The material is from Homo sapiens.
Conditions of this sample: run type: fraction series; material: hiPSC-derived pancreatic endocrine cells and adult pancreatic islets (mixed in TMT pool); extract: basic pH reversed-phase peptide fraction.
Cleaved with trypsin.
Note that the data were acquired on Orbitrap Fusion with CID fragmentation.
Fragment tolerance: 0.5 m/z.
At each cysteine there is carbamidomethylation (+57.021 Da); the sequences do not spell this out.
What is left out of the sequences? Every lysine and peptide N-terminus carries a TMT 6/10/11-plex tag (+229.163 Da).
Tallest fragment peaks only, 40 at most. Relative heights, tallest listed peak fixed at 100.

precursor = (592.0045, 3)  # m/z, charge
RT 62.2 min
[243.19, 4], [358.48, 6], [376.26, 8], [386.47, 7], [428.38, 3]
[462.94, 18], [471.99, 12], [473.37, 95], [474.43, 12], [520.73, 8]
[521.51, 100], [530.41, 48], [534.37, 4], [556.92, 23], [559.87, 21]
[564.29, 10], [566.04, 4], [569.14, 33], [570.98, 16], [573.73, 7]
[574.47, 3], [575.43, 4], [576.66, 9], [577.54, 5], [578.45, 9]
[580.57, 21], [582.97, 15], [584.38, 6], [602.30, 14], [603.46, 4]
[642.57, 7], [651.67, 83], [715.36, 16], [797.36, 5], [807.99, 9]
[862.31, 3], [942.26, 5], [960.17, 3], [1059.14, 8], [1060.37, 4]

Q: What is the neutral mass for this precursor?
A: Applying (m/z − 1.00728) × 3 yields 1772.992 Da.

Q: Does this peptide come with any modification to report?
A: No reportable modification.

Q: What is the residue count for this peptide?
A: Residue count: 12.

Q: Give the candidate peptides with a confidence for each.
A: TPNETTSVLEPK
Conf.: confident

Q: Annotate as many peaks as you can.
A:
- 521.51: b8-H2O 2+
- 473.37: y2
- 651.67: b10 2+
- 530.41: b8 2+
- 715.36: y4
- 602.30: y3
- 474.43: y2 isotope
- 376.26: y1
- 584.38: y3-H2O
- 797.36: y5-NH3
- 603.46: y3 isotope

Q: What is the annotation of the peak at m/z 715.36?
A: The identity of the m/z 715.36 peak is y4: the last 4 residues (LEPK), charge 1+.

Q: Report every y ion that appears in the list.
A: y1, y2, y3 and y4.

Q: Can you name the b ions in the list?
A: b8 and b10.